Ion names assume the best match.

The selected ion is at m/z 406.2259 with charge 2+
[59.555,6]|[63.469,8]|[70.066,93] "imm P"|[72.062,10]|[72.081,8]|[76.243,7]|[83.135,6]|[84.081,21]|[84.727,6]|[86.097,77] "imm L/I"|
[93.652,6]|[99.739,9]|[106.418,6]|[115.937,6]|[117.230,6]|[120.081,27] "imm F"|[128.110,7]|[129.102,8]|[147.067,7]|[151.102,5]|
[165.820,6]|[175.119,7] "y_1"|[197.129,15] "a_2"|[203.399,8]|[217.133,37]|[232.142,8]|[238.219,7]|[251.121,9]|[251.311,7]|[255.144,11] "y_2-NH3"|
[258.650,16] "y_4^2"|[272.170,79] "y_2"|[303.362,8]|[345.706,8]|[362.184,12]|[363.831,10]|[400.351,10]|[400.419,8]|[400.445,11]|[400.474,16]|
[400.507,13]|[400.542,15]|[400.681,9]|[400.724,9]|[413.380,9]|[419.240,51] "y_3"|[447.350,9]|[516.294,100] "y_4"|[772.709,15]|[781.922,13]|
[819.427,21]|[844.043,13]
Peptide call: (-17.03)-QIAPFPR (confidence 0.95)
Modified residues: cyclisation to pyroglutamate on the N-terminus | Chemical formula: C39H58N10O9 | Calculated mass: 810.4388 Da | Error: -1.9 ppm | Intensity explained: 53% | Bonds covered: 4 of 6 | Protein match: Heterogeneous nuclear ribonucleoprotein l (Hnrnp l), putative (C4QB35) | Location: 459-465 | Organism: Schistosoma mansoni | Neutral mass: 810.437 Da | Order not shown by the fragments: Q1-A3

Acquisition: The material is from Schistosoma mansoni. Protease: trypsin. Acquisition was done on Q Exactive HF.